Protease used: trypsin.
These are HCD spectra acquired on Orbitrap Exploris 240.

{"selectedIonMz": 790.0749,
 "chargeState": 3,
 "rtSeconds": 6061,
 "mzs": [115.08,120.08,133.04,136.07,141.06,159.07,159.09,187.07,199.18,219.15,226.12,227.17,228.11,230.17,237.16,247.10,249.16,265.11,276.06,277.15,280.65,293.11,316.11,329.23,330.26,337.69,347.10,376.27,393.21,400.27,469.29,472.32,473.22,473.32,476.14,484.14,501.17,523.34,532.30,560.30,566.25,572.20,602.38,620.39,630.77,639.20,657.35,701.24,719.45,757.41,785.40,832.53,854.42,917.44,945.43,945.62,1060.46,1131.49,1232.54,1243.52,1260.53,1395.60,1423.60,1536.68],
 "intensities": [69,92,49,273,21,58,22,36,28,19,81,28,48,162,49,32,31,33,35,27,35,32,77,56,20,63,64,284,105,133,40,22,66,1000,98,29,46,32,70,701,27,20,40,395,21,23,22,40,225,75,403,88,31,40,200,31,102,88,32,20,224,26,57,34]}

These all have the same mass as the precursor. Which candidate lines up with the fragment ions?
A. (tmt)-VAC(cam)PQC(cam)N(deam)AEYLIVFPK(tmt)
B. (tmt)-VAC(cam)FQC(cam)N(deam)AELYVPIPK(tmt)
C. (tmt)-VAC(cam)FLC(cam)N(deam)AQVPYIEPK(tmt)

A, (tmt)-VAC(cam)PQC(cam)N(deam)AEYLIVFPK(tmt). Counting the matched b and y ions gives 18 for A, 7 for B and 7 for C.

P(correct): 0.99
Annotation: 120.08 [F immonium], 133.04 [C(cam) immonium], 136.07 [Y immonium], 159.07 [internal N(deam)A-CO], 187.07 [internal N(deam)A], 199.18 [internal LI-CO], 226.12 [internal PQ], 227.17 [internal LI], 230.17 [intact tag], 237.16 [y2++], 249.16 [internal YL-CO], 265.11 [internal EY-CO], 276.06 [internal C(cam)N(deam)], 277.15 [internal YL], 293.11 [internal EY], 316.11 [internal N(deam)AE], 329.23 [b1+], 347.10 [internal C(cam)N(deam)A], 376.27 [y1+], 400.27 [b2+], 473.32 [y2+], 476.14 [internal C(cam)N(deam)AE], 501.17 [internal PQC(cam)N(deam)], 532.30 [a3+], 560.30 [b3+], 572.20 [internal PQC(cam)N(deam)A], 602.38 [y3-H2O+], 620.39 [y3+], 657.35 [b4+], 701.24 [internal PQC(cam)N(deam)AE], 719.45 [y4+], 757.41 [a5+], 785.40 [b5+], 832.53 [y5+], 917.44 [a6+], 945.43 [b6+], 945.62 [y6+], 1060.46 [b7+], 1131.49 [b8+], 1232.54 [a9+], 1243.52 [b9-NH3+], 1260.53 [b9+], 1395.60 [a10+], 1423.60 [b10+], 1536.68 [b11+]